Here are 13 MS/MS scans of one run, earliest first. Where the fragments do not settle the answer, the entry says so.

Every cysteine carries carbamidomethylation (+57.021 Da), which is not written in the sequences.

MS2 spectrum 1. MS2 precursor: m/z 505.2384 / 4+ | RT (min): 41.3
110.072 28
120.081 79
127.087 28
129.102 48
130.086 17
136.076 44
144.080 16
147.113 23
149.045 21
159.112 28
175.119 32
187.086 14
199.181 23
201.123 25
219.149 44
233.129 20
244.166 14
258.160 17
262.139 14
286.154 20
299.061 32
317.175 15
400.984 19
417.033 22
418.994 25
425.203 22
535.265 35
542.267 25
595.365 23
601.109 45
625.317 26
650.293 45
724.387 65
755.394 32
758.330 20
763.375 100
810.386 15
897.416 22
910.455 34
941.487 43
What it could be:
1. RPSSNCDPYSVCHALVR	fairly confident, 90%
Assignments: [(110.07, "immonium H"), (136.08, "immonium Y"), (175.12, "y1"), (542.27, "b5"), (595.37, "y5"), (755.39, "y6"), (941.49, "y8")]

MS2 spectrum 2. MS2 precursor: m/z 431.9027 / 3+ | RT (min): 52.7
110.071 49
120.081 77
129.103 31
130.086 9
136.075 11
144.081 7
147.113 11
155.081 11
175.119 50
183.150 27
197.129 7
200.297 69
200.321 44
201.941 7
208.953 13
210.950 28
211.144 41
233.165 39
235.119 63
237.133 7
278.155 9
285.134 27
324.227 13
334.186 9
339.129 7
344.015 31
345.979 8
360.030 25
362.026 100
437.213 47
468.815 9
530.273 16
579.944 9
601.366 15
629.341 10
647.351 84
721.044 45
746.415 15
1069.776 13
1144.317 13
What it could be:
1. EALPHVPIFDR	leaning, 75%
Assignments: [(110.07, "immonium H"), (120.08, "immonium F"), (175.12, "y1"), (334.19, "PHV internal"), (437.21, "y3"), (530.27, "b5-H2O"), (629.34, "b6-H2O"), (647.35, "b6"), (746.42, "y6")]

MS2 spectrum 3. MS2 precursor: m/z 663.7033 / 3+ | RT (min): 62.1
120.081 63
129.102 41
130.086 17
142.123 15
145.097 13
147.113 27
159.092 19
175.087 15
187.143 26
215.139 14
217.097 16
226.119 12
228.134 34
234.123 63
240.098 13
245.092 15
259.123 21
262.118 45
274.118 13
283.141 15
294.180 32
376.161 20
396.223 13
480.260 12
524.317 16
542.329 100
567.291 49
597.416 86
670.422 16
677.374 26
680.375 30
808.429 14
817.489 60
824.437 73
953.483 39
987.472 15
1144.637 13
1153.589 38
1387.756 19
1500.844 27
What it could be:
1. NFNILDKNNVFKPQGIK	confident, 99%
Assignments: [(120.08, "immonium F"), (129.10, "y1-H2O"), (130.09, "y1-NH3"), (147.11, "y1"), (226.12, "PQ internal"), (228.13, "NI internal"), (234.12, "a2"), (245.09, "b2-NH3"), (262.12, "b2"), (283.14, "PQG internal"), (376.16, "b3"), (396.22, "PQGI internal"), (542.33, "y5"), (670.42, "y6"), (817.49, "y7"), (1144.64, "y10"), (1387.76, "y12"), (1500.84, "y13")]
Another precursor seems to contribute: ITLNHTMNEQQISWFK, 3+, precursor 664.00. Ions: b2 215.14, y2 294.18, y3 480.26, y4 567.29, b6 680.38, y6 808.43

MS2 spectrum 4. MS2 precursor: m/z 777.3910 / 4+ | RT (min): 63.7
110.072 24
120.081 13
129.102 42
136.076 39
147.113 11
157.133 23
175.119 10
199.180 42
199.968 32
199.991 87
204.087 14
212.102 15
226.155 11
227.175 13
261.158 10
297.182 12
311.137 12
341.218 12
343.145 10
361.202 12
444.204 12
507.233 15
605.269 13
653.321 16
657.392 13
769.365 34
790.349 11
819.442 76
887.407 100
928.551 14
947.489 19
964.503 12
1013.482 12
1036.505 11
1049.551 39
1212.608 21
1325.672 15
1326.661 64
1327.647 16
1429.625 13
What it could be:
1. ALSDHHVYLEGTLLKPNMVTPGQSCPNK	tentative, 60%
Assignments: [(110.07, "immonium H"), (129.10, "y1-H2O"), (136.08, "immonium Y"), (147.11, "y1"), (157.13, "a2"), (261.16, "y2"), (343.15, "PNM internal"), (444.20, "y8++"), (605.27, "y5"), (653.32, "b12-H2O++"), (790.35, "y7"), (887.41, "y8"), (1036.51, "b9")]

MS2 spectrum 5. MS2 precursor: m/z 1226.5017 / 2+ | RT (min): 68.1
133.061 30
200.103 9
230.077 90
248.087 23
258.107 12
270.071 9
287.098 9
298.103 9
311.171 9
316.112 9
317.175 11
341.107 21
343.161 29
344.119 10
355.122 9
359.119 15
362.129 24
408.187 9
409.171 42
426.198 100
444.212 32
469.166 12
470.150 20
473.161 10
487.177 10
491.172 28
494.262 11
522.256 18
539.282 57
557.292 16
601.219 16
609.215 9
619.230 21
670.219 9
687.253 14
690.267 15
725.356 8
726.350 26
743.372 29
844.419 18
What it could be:
1. DNLTLWTSDTQGDADEAQEGGDN	confident, 99%
Assignments: [(133.06, "y1"), (200.10, "AQ internal"), (230.08, "b2"), (248.09, "y2"), (258.11, "QE internal"), (287.10, "y3-H2O"), (298.10, "ADE-H2O internal"), (316.11, "ADE internal"), (343.16, "b3"), (344.12, "y4-H2O"), (359.12, "GDAD internal"), (362.13, "y4"), (426.20, "b4-H2O"), (444.21, "b4"), (473.16, "y5-H2O"), (491.17, "y5"), (539.28, "b5-H2O"), (557.29, "b5"), (601.22, "y6-H2O"), (619.23, "y6"), (690.27, "y7"), (725.36, "b6-H2O"), (726.35, "b6-NH3"), (743.37, "b6"), (844.42, "b7")]

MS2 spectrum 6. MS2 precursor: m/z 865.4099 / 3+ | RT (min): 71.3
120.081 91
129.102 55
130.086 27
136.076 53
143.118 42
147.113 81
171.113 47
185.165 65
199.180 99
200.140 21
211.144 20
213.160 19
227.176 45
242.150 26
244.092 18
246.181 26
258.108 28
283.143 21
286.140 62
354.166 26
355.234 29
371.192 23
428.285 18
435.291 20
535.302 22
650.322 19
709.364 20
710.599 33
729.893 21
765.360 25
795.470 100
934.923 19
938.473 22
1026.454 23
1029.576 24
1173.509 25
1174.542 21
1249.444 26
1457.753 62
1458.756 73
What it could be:
1. ILQELENIDDECEEKDIDFVK	fairly confident, 90%
Assignments: [(120.08, "immonium F"), (129.10, "y1-H2O"), (130.09, "y1-NH3"), (147.11, "y1"), (199.18, "a2"), (227.18, "b2"), (246.18, "y2"), (355.23, "b3"), (371.19, "LQE internal"), (934.92, "y15++")]

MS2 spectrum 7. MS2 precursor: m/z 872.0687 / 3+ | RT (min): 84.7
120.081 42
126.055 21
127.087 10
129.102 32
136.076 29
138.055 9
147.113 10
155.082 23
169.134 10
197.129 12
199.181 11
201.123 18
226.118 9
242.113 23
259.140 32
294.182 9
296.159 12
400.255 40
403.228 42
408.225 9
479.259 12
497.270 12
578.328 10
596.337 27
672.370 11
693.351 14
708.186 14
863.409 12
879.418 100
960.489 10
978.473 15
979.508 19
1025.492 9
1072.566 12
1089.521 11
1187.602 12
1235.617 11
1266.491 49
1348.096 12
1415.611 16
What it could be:
1. TPFIMGSECAGDIEQVGEGVENFK	fairly confident, 90%
Assignments: [(120.08, "immonium F"), (129.10, "y1-H2O"), (147.11, "y1"), (294.18, "y2"), (408.23, "y3"), (693.35, "y6"), (863.41, "b8"), (879.42, "y8"), (960.49, "y9-H2O"), (978.47, "y9"), (1089.52, "y10-NH3"), (1266.49, "b12")]

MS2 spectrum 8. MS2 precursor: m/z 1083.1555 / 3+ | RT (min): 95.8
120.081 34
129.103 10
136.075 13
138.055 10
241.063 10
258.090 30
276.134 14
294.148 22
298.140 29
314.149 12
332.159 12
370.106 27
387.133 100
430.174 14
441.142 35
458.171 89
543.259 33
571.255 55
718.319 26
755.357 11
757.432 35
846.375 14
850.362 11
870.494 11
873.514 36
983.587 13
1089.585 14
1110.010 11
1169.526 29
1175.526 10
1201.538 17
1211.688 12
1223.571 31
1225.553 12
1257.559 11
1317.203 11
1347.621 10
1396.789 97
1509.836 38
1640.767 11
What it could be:
1. CPEALFQPSFLGM(+15.99)EACGIHETTYNSIMK	tentative, 55%
2. CPEALFQPSFLGMEACGIHETTYNSIM(+15.99)K	doubtful, 35%
Assignments (first sequence): [(120.08, "immonium F"), (129.10, "y1-H2O"), (136.08, "immonium Y"), (258.09, "b2"), (276.13, "FQ internal"), (298.14, "PEA internal"), (314.15, "PSF-H2O internal"), (332.16, "PSF internal"), (387.13, "b3"), (430.17, "a4"), (458.17, "b4"), (543.26, "a5"), (571.26, "b5"), (718.32, "b6"), (846.38, "b7"), (1201.54, "y21++"), (1223.57, "y10"), (1347.62, "b12")]

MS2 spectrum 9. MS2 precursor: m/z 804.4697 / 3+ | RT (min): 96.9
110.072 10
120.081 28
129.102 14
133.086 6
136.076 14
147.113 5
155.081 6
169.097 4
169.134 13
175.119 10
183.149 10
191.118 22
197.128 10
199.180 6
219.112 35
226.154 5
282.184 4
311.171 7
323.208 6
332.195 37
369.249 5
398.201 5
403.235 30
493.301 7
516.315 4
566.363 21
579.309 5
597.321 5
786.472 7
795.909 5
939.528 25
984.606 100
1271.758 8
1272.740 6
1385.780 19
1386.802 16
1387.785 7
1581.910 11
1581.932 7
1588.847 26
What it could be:
1. AFIAIISNPVNSTVPIASEVLKK	fairly confident, 90%
Assignments: [(120.08, "immonium F"), (129.10, "y1-H2O"), (147.11, "y1"), (169.13, "PV-CO internal"), (191.12, "a2"), (197.13, "PV internal"), (219.11, "b2"), (311.17, "NPV internal"), (332.20, "b3"), (398.20, "SNPV internal"), (403.24, "b4"), (516.32, "b5"), (597.32, "PIASEV internal"), (939.53, "y18-H2O++"), (984.61, "y9"), (1271.76, "y12"), (1385.78, "y13"), (1581.93, "y15")]

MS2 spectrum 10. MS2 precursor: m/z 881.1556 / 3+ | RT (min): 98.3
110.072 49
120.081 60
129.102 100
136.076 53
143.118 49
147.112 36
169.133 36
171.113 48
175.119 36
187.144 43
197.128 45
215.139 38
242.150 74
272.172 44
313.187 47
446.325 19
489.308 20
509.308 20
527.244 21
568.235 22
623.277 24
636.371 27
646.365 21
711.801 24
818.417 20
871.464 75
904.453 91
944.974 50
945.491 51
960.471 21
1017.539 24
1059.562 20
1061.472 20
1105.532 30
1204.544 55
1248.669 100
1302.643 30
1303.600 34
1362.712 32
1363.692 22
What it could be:
1. AVAALLTIPDADKNPSLSEFVTQIK	fairly confident, 90%
Assignments: [(120.08, "immonium F"), (129.10, "y1-H2O"), (143.12, "a2"), (147.11, "y1"), (171.11, "b2"), (242.15, "b3"), (313.19, "b4"), (489.31, "y4"), (527.24, "PDADK internal"), (944.97, "y17++"), (945.49, "b19-NH3++"), (1248.67, "y11"), (1362.71, "y12")]

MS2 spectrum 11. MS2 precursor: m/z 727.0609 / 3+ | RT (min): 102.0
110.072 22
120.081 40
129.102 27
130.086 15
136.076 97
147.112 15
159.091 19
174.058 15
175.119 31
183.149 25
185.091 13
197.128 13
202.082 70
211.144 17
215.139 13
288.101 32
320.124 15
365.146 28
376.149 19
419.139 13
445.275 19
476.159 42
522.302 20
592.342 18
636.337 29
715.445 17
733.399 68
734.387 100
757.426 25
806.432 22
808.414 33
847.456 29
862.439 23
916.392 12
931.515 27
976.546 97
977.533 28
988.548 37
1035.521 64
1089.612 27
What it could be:
1. TVHVEEIIPSVIEPSFGIGR	fairly confident, 90%
Assignments: [(110.07, "immonium H"), (120.08, "immonium F"), (175.12, "y1"), (636.34, "y6"), (733.40, "y7"), (808.41, "b7"), (862.44, "y8")]

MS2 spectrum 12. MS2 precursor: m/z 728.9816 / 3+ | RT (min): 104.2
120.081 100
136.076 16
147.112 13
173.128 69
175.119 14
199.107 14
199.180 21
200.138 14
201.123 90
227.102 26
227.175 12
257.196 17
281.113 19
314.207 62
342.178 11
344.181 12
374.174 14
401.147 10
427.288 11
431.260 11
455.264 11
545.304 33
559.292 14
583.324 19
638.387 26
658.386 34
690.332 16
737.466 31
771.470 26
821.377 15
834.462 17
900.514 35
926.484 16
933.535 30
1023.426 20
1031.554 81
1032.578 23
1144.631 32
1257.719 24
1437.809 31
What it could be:
1. KKEEPEPESDDDMGFGLFD	tentative, 60%
Assignments: [(120.08, "immonium F"), (257.20, "b2"), (281.11, "y2")]
Another precursor seems to contribute: TVLIMELINNVAK, 2+, precursor 729.42. Ions: y1 147.11, b2 201.12, b3 314.21, b4 427.29, y4 431.26, y5 545.30, y6 658.39, y7 771.47, y8 900.51, y9 1031.55, y11 1257.72

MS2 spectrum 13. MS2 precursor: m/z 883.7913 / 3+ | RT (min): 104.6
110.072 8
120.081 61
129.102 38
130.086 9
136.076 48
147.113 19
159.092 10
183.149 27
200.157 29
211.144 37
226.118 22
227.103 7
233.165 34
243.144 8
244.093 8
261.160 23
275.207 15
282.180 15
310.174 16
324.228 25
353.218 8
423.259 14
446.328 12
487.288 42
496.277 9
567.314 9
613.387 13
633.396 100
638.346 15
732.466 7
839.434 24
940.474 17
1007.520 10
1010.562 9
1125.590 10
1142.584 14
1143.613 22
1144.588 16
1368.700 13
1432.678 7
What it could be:
1. FLVENKPELWDSLANKYDPDKK	tentative, 60%
Assignments: [(120.08, "immonium F"), (129.10, "y1-H2O"), (130.09, "y1-NH3"), (136.08, "immonium Y"), (147.11, "y1"), (159.09, "immonium W"), (233.17, "a2"), (261.16, "b2"), (275.21, "y2"), (487.29, "y4"), (940.47, "b8-NH3"), (1007.52, "y8")]
Another precursor seems to contribute: LGDPIAANMYQAEFDDYVPLLYK, 3+, precursor 882.77. Ions: y2 310.17, y3 423.26, b5 496.28, b6 567.31, y5 633.40, b7 638.35, y6 732.47

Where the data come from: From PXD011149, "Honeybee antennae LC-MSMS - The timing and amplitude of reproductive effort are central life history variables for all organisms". Organism: Apis mellifera. Digestion enzyme: trypsin. Spectrometer: Q Exactive.